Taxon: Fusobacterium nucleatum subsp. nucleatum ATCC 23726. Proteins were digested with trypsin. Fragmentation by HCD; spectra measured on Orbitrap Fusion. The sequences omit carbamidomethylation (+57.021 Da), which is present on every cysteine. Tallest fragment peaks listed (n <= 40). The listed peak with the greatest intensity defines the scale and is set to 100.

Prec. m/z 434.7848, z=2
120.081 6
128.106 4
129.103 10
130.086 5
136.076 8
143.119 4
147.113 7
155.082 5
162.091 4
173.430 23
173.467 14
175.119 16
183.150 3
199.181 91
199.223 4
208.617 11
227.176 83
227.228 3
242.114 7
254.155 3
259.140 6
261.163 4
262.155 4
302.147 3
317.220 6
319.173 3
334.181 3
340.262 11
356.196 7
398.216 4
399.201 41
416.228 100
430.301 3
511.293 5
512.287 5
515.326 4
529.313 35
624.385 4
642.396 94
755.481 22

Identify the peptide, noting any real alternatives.
ILLLPGSR
Assignment confidence: 0.99

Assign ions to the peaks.
416.228 -> y4+, 642.396 -> y6+, 199.181 -> a2+, 227.176 -> b2+, 399.201 -> y4-NH3+, 529.313 -> y5+, 755.481 -> y7+, 175.119 -> y1+, 340.262 -> b3+, 208.617 -> y4++, 242.114 -> PGS internal, 512.287 -> y5-NH3+, 155.082 -> PG internal, 624.385 -> y6-H2O+, 398.216 -> y4-H2O+, 262.155 -> y2+, 319.173 -> y3+, 302.147 -> y3-NH3+

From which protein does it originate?
Lipid-A-disaccharide synthase (lpxB, D5RAK6), residues 177 to 184.

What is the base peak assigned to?
Ion y4+ is the peak at m/z 416.228: the last 4 residues (PGSR), charge 1+.

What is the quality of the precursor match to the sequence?
Compared with the calculated m/z (434.7844), the error amounts to +1.0 ppm.